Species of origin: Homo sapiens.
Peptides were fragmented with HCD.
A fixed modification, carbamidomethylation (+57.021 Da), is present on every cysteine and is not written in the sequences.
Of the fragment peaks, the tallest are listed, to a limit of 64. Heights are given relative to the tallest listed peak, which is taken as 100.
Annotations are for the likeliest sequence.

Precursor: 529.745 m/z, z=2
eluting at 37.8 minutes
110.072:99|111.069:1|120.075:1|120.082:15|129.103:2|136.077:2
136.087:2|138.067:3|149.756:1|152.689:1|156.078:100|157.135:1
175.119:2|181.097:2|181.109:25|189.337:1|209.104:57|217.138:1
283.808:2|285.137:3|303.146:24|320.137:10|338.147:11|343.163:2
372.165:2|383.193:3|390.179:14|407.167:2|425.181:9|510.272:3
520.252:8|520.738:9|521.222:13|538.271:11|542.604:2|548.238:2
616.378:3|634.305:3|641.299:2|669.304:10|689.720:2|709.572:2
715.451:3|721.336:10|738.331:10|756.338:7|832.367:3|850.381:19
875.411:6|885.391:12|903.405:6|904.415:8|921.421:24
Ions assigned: 156.08 (y1+) | 110.07 (immonium H) | 209.10 (b2+) | 181.11 (a2+) | 921.42 (y8+) | 303.15 (y2+) | 850.38 (y7+) | 120.08 (immonium F) | 390.18 (y3+) | 521.22 (y4+) | 885.39 (b8-H2O+) | 538.27 (b5+) | 338.15 (b3+) | 320.14 (b3-H2O+) | 738.33 (b7-H2O+) | 721.34 (y6+) | 669.30 (b6+) | 425.18 (b4+) | 520.74 (precursor-H2O++) | 520.25 (b5-H2O+) | 756.34 (b7+) | 903.41 (b8+) | 875.41 (a8+) | 510.27 (a5+) | 138.07 (y1-H2O+) | 285.14 (y2-H2O+) | 634.31 (y5+) | 832.37 (y7-H2O+) | 372.17 (y3-H2O+) | 407.17 (b4-H2O+)
Leading candidate: HAESIMSFH, near certain, 99%
Elemental formula: C46H67N13O14S | Cleavages seen: 8 of 8 | Protein: Cdc42 effector protein 4 (CDC42EP4, Q9H3Q1) | Residues: 202-210 | Precursor neutral mass: 1057.475 Da | Stretches of unproven order: none